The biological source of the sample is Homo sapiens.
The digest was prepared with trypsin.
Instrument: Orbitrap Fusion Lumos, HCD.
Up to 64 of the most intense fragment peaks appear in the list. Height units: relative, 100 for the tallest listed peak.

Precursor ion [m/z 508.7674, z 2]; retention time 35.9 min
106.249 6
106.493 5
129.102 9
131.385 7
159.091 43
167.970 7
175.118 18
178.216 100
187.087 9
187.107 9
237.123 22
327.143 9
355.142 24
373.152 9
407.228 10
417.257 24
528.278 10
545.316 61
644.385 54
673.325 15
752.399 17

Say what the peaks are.
y1 (175.118); y2 (417.257); y3 (545.316); y4 (644.385); b3 (373.152); b3-H2O (355.142); immonium W (159.091)

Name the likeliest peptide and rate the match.
EGWVQK[+114.0429]R
Confidence in the match: very strong, 98%

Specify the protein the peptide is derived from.
RAC-gamma serine/threonine-protein kinase (AKT3, Q9Y243), residues 9 to 15.